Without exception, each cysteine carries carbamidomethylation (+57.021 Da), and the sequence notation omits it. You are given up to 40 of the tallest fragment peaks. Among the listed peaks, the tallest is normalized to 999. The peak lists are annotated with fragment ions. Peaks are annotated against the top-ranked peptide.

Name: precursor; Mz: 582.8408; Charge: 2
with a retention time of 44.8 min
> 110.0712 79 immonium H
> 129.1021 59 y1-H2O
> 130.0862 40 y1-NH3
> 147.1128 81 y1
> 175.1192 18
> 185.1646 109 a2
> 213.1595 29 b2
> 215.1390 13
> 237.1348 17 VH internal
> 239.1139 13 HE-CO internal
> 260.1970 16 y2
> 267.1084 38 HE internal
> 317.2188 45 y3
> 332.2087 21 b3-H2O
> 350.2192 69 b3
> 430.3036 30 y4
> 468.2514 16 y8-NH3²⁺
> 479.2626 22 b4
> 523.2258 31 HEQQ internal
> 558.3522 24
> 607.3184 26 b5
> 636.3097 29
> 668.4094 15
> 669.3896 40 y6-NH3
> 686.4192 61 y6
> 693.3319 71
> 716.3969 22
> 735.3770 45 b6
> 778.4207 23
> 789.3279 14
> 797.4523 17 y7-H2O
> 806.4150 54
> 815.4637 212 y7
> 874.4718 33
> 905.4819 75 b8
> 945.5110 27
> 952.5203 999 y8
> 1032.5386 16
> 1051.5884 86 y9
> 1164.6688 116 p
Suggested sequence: LVHEQQLGIK
Confidence in the match: confident
Other possibilities: nothing close
Calculated mass: 1163.6663 Da | Precursor mass error: +0.7 ppm | Cleavages seen: 9 of 9 | Protein: Dynein regulatory complex protein 1 (g.11809, A0A1B6H2U9) | Neutral mass: 1163.667 Da | Residues the ladder does not order: none

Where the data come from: Sample details: organism: Cuerna striata; material: spermatostyles (pooled from several males); extract: SDS-PAGE gel slice, in-gel tryptic digest; fraction: gel slice 2. Digested with trypsin. Instrument used: Orbitrap Fusion Lumos.